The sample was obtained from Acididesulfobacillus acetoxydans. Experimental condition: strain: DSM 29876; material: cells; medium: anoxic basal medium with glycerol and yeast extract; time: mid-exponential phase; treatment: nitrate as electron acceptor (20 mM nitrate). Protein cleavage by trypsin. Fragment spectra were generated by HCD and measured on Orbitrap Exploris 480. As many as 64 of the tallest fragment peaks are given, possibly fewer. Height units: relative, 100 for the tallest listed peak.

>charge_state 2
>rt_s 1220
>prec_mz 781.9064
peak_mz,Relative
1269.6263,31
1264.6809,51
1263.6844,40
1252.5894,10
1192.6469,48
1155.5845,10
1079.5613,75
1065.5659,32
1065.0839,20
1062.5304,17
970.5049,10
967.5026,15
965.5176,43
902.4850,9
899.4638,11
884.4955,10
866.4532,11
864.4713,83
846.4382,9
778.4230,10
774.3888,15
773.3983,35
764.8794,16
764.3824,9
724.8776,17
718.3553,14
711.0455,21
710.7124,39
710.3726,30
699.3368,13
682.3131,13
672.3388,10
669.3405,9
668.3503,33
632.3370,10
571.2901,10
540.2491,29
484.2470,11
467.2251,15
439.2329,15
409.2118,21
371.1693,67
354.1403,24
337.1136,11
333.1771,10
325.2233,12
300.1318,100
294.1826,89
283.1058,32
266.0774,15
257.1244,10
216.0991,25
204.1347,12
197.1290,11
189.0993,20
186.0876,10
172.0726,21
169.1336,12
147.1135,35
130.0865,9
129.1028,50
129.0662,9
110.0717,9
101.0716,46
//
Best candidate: NGQALNTPVKMDFK (confident)
PTMs: none; Error: +3.8 ppm; Explained intensity: 71%; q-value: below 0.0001; From protein: YtkA-like (DEACI_0716, A0A8S0XV77); Protein's organism: Acididesulfobacillus acetoxydans; Precursor neutral mass: 1561.798 Da
What each peak is: 101.0716 imm Q, 129.1028 y(1)-H2O, 130.0865 y(1)-NH3, 147.1135 y(1), 169.1336 internal PV-CO, 172.0726 b(2), 186.0876 internal GQ, 197.1290 internal PV, 216.0991 internal NT, 257.1244 internal GQA, 283.1058 b(3)-NH3, 294.1826 y(2), 300.1318 b(3), 325.2233 internal PVK, 354.1403 b(4)-NH3, 371.1693 b(4), 409.2118 y(3), 467.2251 b(5)-NH3, 540.2491 y(4), 571.2901 internal PVKMD, 668.3503 y(5), 682.3131 b(7)-NH3, 724.8776 y(13)^2, 773.3983 precursor-NH3^2, 864.4713 y(7), 965.5176 y(8), 1062.5304 y(9)-NH3, 1079.5613 y(9), 1192.6469 y(10), 1263.6844 y(11), 1264.6809 y(11) 13C, 1269.6263 b(12)